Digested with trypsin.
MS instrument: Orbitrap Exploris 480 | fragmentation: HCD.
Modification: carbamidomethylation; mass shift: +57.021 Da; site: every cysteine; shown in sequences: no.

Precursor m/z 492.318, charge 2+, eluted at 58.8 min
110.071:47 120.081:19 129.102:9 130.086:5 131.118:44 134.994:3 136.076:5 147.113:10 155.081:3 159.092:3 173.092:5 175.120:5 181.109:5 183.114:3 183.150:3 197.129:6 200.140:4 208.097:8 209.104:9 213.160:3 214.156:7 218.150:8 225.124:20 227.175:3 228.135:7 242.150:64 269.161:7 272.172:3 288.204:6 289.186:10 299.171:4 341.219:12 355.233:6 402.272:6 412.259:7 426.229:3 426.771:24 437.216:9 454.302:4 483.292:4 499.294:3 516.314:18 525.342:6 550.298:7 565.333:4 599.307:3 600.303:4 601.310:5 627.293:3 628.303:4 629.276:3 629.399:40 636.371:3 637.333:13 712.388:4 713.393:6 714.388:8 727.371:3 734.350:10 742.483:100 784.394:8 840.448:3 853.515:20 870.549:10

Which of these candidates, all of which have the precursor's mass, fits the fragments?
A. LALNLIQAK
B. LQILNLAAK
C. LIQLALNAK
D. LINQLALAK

B, which is LQILNLAAK.

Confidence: 0.99
Peak identities: y1 at 147.113, y2 at 218.150, y3 at 289.186, y4 at 402.272, y5 at 516.314, y6 at 629.399, y7 at 742.483, y8 at 870.549, b2 at 242.150, b3 at 355.233, y1-18 at 129.102, y1-17 at 130.086, y2-18 at 200.140, y8-17 at 853.515, b2-17 at 225.124, b5-17 at 565.333, a2 at 214.156, int IL at 227.175, int LN at 228.135, int NLA at 299.171, int ILN at 341.219, int LNLA at 412.259, int ILNL at 454.302
Probably co-isolated: EAFSLFDR [z=2] - y1 at 175.120, y3 at 437.216, y4 at 550.298, y5 at 637.333, y6 at 784.394